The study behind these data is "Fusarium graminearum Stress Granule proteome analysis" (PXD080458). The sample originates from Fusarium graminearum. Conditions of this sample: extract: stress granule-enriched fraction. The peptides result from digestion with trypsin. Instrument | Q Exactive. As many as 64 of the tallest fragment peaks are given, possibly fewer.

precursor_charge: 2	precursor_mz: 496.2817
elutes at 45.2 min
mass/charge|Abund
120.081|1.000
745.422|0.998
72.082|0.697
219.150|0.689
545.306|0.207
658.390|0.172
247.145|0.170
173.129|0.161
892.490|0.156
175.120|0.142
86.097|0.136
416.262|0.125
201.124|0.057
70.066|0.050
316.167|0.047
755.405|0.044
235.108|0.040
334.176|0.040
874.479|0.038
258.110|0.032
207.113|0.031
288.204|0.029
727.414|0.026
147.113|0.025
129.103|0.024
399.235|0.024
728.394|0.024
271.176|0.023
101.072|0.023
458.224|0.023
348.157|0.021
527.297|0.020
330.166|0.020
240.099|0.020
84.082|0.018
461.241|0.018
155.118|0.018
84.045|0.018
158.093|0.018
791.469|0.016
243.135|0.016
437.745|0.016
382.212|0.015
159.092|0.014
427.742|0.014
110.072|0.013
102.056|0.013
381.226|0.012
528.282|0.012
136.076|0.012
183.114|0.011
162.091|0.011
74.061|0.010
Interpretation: VFSLEQLR
Assignment confidence: secure, 99%
PTMs: none | Precursor mass error: -1.0 ppm | Matched intensity: 94% | Bond coverage: 7 of 7 | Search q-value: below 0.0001 | Protein: Enoyl reductase (ER) domain-containing protein (FUG_LOCUS323973, A0A2H3FW58) | Residues: 326-333 | Stretches of unproven order: none
Assigned peaks:
V immonium	72.082
E-H2O immonium	84.045
L/I immonium	86.097
Q immonium	101.072
E immonium	102.056
F immonium	120.081
y1-NH3	158.093
internal-SL-CO	173.129
y1	175.120
internal-SL-H2O	183.114
internal-SL	201.124
internal-FS-CO	207.113
a2	219.150
internal-FS	235.108
internal-EQ-H2O	240.099
internal-LE	243.135
b2	247.145
internal-EQ	258.110
y2-NH3	271.176
y2	288.204
b3-H2O	316.167
internal-SLE	330.166
b3	334.176
y3-NH3	399.235
y3	416.262
y7-H2O 2+	437.745
internal-SLEQ	458.224
y4-H2O	527.297
y4-NH3	528.282
y4	545.306
y5	658.390
y6-H2O	727.414
y6-NH3	728.394
y6	745.422
y7-H2O	874.479
y7	892.490